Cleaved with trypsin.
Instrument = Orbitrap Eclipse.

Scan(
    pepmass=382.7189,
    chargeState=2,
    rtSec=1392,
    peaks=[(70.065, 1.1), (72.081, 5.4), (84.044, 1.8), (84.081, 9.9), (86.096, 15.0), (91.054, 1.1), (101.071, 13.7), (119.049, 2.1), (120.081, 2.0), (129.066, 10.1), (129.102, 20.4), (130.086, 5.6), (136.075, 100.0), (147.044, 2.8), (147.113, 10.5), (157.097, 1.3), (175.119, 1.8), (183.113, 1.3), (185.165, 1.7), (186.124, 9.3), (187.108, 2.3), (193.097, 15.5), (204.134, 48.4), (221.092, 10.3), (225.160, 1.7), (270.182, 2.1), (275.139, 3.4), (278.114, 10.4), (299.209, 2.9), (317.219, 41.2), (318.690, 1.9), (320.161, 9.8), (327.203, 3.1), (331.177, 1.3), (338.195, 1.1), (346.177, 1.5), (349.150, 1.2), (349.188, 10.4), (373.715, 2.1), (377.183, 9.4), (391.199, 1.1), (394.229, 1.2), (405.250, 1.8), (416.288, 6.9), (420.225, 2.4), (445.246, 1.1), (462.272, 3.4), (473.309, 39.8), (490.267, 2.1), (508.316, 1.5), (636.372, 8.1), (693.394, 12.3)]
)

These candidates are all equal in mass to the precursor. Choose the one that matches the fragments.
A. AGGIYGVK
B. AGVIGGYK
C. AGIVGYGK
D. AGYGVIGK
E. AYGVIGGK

AGYGVIGK (D). The b and y ion matches total 5 for A, 5 for B, 6 for C, 10 for D and 5 for E.

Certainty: confident, 99%
Explained peaks: 72.08 = V immonium, 84.08 = K-17 immonium, 86.10 = L/I immonium, 101.07 = a2, 129.07 = b2, 129.10 = y1-18, 130.09 = y1-17, 136.08 = Y immonium, 147.11 = y1, 157.10 = internal GV, 186.12 = y2-18, 187.11 = y2-17, 193.10 = internal GY-28, 204.13 = y2, 221.09 = internal GY, 270.18 = internal GVI, 278.11 = internal GYG, 299.21 = y3-18, 317.22 = y3, 318.69 = y6^2+, 320.16 = internal YGV, 327.20 = internal GVIG, 349.15 = b4, 373.72 = precursor-18^2+, 377.18 = internal GYGV, 416.29 = y4, 473.31 = y5, 636.37 = y6, 693.39 = y7